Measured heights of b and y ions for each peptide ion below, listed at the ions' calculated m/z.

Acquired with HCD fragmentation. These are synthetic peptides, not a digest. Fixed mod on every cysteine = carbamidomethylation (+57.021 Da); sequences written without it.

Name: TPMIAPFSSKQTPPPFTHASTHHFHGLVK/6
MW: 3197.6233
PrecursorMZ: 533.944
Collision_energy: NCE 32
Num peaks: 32
147.113 49 y1
199.108 21 b2
246.181 22 y2
330.148 34 b3
416.287 20 y4
419.240 44 y7++
443.232 51 b4
457.574 11 y12+++
487.770 8 y8++
491.257 18 y13+++
514.269 100 b5
530.778 5 b10++
538.293 5 y9++
540.279 19 y14+++
572.630 64 y15+++
581.809 13 y10++
594.808 10 b11++
604.981 91 y16+++
611.322 34 b6
617.328 40 y11++
637.332 42 y17+++
645.332 21 b12++
685.857 36 y12++
700.414 25 y6
736.381 36 y13++
742.373 8 b21+++
758.391 16 b7
809.916 17 y14++
837.473 17 y7
858.442 48 y15++
906.968 31 y16++
955.495 10 y17++

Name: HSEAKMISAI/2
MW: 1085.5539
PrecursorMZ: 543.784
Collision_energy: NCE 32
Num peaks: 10
132.102 63 y1
203.139 56 y2
225.098 100 b2
399.202 27 b7++
425.178 30 b4
478.237 33 b9++
553.273 30 b5
684.313 50 b6
797.397 36 b7
949.502 50 y9

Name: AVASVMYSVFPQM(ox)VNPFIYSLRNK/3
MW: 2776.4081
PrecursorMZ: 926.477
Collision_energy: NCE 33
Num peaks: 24
171.113 68 b2
242.150 32 b3
261.156 4 y2
329.182 29 b4
417.257 8 y3
428.250 15 b5
530.341 5 y4
559.291 8 b6
569.324 9 y9++
617.373 30 y5
749.398 7 y12++
780.436 52 y6
813.427 9 y13++
861.953 100 y14++
893.520 17 y7
935.488 51 y15++
1028.538 13 y17++
1110.070 12 y18++
1137.641 71 y9
1175.590 12 y19++
1251.684 39 y10
1350.753 14 y11
1497.788 8 y12
1722.900 22 y14

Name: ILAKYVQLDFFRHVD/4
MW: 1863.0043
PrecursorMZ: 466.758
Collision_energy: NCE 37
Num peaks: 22
134.045 19 y1
225.119 6 y5+++
227.175 21 b2
233.113 25 y2
370.172 30 y3
410.709 27 y6++
468.222 11 y7++
522.940 8 y12+++
524.764 13 y8++
526.273 29 y4
588.793 14 y9++
638.328 17 y10++
673.342 49 y5
719.859 21 y11++
783.907 9 y12++
819.425 15 y13++
820.410 90 y6
935.437 100 y7
1048.521 76 y8
1176.580 39 y9
1275.648 16 y10
1438.711 8 y11

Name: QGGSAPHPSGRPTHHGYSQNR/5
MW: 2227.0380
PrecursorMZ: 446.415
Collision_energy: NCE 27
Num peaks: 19
175.119 5 y1
289.162 3 y2
399.523 6 y10+++
417.220 9 y3
431.202 28 y7++
499.575 6 y13+++
504.252 37 y4
521.250 5 b16+++
531.926 100 y14+++
550.255 9 y9++
577.612 15 y15+++
598.781 6 y10++
609.963 16 y16+++
633.642 4 y17+++
667.316 12 y5
724.337 24 y6
748.859 4 y13++
797.385 38 y14++
861.396 4 y7